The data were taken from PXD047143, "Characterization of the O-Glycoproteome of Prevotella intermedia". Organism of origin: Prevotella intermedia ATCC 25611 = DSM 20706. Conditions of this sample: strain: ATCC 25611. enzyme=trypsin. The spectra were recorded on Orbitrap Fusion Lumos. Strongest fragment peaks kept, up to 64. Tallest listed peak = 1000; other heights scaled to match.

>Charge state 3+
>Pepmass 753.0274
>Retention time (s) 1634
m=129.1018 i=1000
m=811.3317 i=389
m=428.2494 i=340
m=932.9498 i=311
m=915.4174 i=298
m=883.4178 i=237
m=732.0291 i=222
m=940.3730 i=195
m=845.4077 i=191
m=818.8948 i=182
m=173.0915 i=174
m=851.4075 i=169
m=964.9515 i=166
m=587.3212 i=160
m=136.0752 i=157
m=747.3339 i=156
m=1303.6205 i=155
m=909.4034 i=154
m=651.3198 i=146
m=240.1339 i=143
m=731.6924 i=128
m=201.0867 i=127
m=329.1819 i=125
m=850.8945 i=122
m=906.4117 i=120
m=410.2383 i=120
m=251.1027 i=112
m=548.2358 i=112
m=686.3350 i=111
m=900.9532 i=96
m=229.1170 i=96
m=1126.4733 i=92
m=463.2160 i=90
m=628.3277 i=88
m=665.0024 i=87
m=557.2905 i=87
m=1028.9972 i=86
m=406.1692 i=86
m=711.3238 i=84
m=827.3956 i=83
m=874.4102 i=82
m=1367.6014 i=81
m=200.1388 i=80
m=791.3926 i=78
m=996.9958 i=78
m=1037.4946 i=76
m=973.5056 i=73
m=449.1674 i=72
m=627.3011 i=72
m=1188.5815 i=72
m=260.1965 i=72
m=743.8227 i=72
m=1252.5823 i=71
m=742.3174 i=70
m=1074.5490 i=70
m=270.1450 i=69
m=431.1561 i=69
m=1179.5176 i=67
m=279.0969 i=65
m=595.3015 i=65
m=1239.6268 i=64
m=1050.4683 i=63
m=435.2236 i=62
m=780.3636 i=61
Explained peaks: y2 +LK (260.1965), y5 +PM(ox)M(ox) (651.3198), y6 +E (780.3636), y7 +E (909.4034), y8 +K (1037.4946), y10 +NT (1252.5823), y14^2+ (850.8945), y15^2+ +E (915.4174), y16^2+ +V (964.9515), y17^2+ +K (1028.9972), y17^3+ (686.3350), b2 +AE (201.0867), b3 +K (329.1819), b4 +V (428.2494), b5 +E (557.2905), b6 +A (628.3277), b7 +Y (791.3926), y1-18 (129.1018), y5-64 (587.3212), y7-64 (845.4077), y8-64 (973.5056), y9-64 (1074.5490), y11-64 (1303.6205), y14-64^2+ (818.8948), y15-64^2+ (883.4178), y15-18^2+ (906.4117), y16-64^2+ (932.9498), y17-64^2+ (996.9958), b4-18 (410.2383), b5-18^2+ (270.1450), a2 (173.0915), prec-64^3+ (731.6924), VEAY internal (463.2160), imm Y (136.0752), prec-64^3+ iso1 (732.0291)
Proposed sequence: AEKVEAYVDNTKEEPM(ox)M(ox)LK (prob. 99%)
Mods: oxidation on M16 and oxidation on M17
Calculated mass: 2256.0654 Da
Precursor error: -2.2 ppm
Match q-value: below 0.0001
Neutral mass: 2256.060 Da
Order taken from the database: A1-E2, V8-D9, N10-T11, P15-M17, L18-K19